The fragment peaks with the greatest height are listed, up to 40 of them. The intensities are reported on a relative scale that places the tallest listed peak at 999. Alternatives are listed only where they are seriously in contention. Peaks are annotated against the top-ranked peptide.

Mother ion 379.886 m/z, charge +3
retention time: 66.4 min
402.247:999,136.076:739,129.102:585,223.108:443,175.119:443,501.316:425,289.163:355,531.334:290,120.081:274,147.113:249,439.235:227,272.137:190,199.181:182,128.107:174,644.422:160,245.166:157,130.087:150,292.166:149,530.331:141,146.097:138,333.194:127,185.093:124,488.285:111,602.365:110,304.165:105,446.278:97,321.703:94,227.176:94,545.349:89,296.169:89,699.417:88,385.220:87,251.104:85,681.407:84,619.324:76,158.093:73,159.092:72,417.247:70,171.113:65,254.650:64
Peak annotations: 175.119 [y1 +R] | 289.163 [y2 +N] | 402.247 [y3 +L] | 501.316 [y4 +V] | 602.365 [y5 +T] | 699.417 [y6 +P] | 292.166 [b2 +YK] | 439.235 [b3 +F] | 158.093 [y1-NH3] | 272.137 [y2-NH3] | 385.220 [y3-NH3] | 681.407 [y6-H2O] | 619.324 [b5-H2O] | 120.081 [Imm-F] | 136.076 [Imm-Y]
Peptide: YKFPTVLNR
Estimated confidence: 98%
Other contenders: none found
Formula: C54H84N14O13
Monoisotopic mass: 1136.6342 Da
Taxon: Bombyx mori
Residues whose order the peaks leave open: Y1-K2

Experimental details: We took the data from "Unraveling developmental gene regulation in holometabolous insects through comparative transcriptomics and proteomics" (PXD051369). The specimen is from Bombyx mori. The sample: material: whole animal; time: pupa, day 3 post-pupation; stage: pupa. For digestion, trypsin was used. Measured on Orbitrap Exploris 480 (HCD).